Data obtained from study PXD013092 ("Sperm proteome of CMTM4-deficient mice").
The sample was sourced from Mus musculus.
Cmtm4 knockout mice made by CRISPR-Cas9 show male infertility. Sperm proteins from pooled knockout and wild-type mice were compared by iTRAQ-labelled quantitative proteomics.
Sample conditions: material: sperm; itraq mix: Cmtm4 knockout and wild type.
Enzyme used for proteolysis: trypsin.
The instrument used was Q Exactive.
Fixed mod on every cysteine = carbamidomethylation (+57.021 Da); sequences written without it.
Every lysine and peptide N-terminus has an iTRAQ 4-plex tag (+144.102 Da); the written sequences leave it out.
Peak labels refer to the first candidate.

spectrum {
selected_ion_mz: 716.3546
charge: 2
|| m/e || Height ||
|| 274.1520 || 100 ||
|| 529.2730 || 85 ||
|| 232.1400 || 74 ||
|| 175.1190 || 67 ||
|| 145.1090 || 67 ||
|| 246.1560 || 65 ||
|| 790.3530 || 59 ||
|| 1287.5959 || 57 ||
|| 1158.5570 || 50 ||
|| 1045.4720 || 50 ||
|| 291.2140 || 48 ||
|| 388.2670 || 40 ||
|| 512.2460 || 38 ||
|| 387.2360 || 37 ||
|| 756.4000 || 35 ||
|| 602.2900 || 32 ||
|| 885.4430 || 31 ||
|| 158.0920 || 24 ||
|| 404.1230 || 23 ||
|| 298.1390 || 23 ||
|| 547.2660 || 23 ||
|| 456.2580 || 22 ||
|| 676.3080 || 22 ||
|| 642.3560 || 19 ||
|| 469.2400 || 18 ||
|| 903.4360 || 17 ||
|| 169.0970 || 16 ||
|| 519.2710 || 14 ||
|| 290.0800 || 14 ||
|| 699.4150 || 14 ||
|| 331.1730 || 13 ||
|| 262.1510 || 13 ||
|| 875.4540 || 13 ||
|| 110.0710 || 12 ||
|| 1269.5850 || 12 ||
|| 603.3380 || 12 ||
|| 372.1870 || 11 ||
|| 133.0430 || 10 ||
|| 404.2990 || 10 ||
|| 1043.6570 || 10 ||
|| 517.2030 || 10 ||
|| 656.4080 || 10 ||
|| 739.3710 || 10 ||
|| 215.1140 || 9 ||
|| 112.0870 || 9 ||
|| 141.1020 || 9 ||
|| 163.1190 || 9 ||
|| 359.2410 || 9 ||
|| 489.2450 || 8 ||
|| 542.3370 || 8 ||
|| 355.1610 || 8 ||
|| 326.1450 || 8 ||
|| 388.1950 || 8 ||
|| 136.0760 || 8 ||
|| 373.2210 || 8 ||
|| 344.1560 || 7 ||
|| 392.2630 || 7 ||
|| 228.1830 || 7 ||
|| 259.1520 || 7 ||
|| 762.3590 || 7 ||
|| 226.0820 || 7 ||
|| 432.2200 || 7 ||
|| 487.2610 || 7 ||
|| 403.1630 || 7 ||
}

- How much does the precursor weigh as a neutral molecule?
  That works out to 1430.695 Da: (m/z − 1.00728) × 2.

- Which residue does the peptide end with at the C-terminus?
  Arginine, symbol R.

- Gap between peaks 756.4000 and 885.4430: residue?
  Observed difference: 129.0430. Matching residue: glutamate (E). Residue mass: 129.0426.

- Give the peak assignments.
  y1 +R at 175.1190, y2 +G at 232.1400, y4 +AE at 432.2200, y5 +P at 529.2730, y6 +L at 642.3560, y7 +N at 756.4000, y8 +E at 885.4430, y9 +C at 1045.4720, y10 +L at 1158.5570, b1 +E at 274.1520, b2 +L at 387.2360, b3 +C at 547.2660, b4 +E at 676.3080, b5 +N at 790.3530, b6 +L at 903.4360, y1-NH3 at 158.0920, y2-NH3 at 215.1140, y3-NH3 at 344.1560, y5-NH3 at 512.2460, y7-NH3 at 739.3710, a1 at 246.1560, a2 at 359.2410, a3 at 519.2710, a5 at 762.3590, internal PA-CO at 141.1020, internal PA at 169.0970, internal CE at 290.0800, internal PAE at 298.1390, internal PAEG at 355.1610, internal LCE at 403.1630, internal CEN at 404.1230, imm(R-NH3) at 112.0870, imm(C(cam)) at 133.0430, cleaved tag at 145.1090

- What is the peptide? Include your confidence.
  ELCENLPAEGR
Probability correct: 99%

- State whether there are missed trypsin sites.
  Missed sites: 0.

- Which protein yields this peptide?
  Serine/threonine-protein phosphatase 2A 65 kDa regulatory subunit A beta isoform (Ppp2r1b, Q7TNP2), residues 320 to 330.

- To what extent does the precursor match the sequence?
  The calculated m/z is 716.3546, so the error is +0.1 ppm.